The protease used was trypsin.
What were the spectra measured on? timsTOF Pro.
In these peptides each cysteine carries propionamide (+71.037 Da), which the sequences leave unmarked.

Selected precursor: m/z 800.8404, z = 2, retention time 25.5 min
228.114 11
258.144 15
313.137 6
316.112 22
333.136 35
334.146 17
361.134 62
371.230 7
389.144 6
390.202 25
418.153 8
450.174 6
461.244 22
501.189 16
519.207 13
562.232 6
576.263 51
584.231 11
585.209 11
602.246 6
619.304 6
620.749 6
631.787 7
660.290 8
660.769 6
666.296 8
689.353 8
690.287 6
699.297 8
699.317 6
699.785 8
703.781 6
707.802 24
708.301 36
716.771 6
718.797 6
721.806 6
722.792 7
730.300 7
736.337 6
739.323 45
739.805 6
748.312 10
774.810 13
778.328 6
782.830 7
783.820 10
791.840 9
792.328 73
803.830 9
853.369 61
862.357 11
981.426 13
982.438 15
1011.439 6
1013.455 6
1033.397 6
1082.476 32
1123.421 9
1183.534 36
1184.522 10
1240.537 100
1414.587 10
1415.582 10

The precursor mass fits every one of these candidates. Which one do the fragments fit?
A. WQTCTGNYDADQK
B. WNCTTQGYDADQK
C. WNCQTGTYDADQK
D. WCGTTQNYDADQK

Chosen: D (WCGTTQNYDADQK). Looking at matched b and y ions, we get 10 for A, 7 for B, 7 for C and 16 for D.

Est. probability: 99%
Assigned peaks: y11+ (1240.537) | precursor-NH3++ (792.328) | b2+ (361.134) | y7+ (853.369) | y5+ (576.263) | y6+ (739.323) | y10+ (1183.534) | y12++ isotope (708.301) | a2+ (333.136) | y9+ (1082.476) | y3+ (390.202) | y12++ (707.802) | y4+ (461.244) | b4-H2O+ (501.189) | y8+ isotope (982.438) | y2-NH3+ (258.144) | y8+ (981.426) | b4+ (519.207) | b7+ (862.357) | y12+ isotope (1415.582) | b6+ (748.312) | y12+ (1414.587) | precursor-H2O++ (791.840) | b9-NH3+ (1123.421) | b3+ (418.153) | y12-NH3++ (699.297) | b6-H2O+ (730.300) | b5-H2O+ (602.246)